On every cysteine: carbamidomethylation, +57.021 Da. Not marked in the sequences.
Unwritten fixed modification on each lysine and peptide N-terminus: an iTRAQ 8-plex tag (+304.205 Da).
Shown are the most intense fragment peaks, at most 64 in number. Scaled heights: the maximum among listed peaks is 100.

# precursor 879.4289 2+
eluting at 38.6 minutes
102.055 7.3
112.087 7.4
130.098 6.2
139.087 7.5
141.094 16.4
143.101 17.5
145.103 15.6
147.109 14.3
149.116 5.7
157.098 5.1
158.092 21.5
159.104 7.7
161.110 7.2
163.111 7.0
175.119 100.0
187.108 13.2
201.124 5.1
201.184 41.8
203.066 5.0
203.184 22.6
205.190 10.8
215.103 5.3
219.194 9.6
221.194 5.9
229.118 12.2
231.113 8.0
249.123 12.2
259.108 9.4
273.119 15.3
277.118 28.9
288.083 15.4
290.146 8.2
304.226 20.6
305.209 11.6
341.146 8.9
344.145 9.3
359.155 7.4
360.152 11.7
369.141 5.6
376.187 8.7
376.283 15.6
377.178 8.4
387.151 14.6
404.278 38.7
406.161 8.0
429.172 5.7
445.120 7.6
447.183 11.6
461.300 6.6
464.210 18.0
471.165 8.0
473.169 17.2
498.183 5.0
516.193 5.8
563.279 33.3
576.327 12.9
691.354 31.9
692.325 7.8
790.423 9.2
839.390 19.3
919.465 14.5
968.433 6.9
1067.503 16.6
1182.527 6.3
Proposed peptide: VGDDVEFEVSSDR (confidence 99%)
Formula: C67[13C]7H116N19[15N]O29; Calculated monoisotopic mass: 1756.8422 Da; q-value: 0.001; Precursor neutral mass: 1756.843 Da; Residues the ladder does not order: none
Fragment annotation: 102.055 = imm E | 112.087 = imm R-NH3 | 158.092 = y1-NH3 | 175.119 = y1 | 187.108 = int VS | 201.124 = int VE-CO | 203.066 = int SD | 215.103 = int DV | 229.118 = int VE | 249.123 = int EF-CO | 259.108 = int EF-H2O | 273.119 = y2-NH3 | 277.118 = int EF | 288.083 = int GDD | 290.146 = y2 | 305.209 = whole tag | 344.145 = int DVE | 360.152 = y3-NH3 | 376.187 = int VEF | 376.283 = a1 | 377.178 = y3 | 387.151 = int GDDV | 404.278 = b1 | 406.161 = int EFE | 447.183 = y4-NH3 | 461.300 = b2 | 464.210 = y4 | 563.279 = y5 | 576.327 = b3 | 691.354 = b4 | 692.325 = y6 | 790.423 = b5 | 839.390 = y7 | 919.465 = b6 | 968.433 = y8 | 1067.503 = y9 | 1182.527 = y10

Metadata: This sample is of Rattus rattus origin. Sample details: material: INS-1E insulinoma cells; strain: INS-1E. Digested with trypsin. Fragmentation: HCD; instrument: LTQ Orbitrap Velos.